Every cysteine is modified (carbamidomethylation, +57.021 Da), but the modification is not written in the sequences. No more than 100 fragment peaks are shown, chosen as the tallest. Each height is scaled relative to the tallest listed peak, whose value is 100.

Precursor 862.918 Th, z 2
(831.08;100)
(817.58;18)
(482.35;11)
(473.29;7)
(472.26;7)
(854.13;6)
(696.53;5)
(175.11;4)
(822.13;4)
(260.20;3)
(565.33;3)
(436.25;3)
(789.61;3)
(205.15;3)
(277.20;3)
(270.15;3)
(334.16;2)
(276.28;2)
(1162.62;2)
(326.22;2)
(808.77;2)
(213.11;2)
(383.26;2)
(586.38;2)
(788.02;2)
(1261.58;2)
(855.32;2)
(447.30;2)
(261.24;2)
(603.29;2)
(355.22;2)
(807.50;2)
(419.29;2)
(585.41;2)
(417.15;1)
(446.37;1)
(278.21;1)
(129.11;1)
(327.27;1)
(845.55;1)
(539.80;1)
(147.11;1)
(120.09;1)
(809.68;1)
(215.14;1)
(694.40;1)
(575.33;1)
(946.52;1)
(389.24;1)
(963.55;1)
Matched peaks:
175.11  y1+
205.15  b2+
334.16  b3+
436.25  y3+
473.29  y7-H2O++
482.35  y7++
565.33  y4+
694.40  y5+
696.53  y11++
854.13  precursor-H2O++
1162.62  y9-NH3+
Peptide call: M[+15.9949]GEIVTDRLEENFR
Chance of being right: 0.99
Not ruled out: none in contention
Monoisotopic mass: 1723.8199 Da | Share of listed intensity explained: 20% | Neutral mass: 1723.821 Da | Residues the ladder does not order: M1-G2, I4-D7, R8-L9, N12-F13

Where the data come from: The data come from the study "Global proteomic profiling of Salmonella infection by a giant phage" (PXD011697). Sample origin: Salmonella phage SPN3US. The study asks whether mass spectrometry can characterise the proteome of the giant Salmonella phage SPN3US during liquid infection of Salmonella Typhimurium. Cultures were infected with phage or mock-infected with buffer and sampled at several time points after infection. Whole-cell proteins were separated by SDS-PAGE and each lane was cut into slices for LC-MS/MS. The sample: material: cells; medium: M9CA medium with glucose. The digestion used trypsin. Instrument | Orbitrap Fusion Lumos. Expect fragment mass errors of up to 0.5 m/z.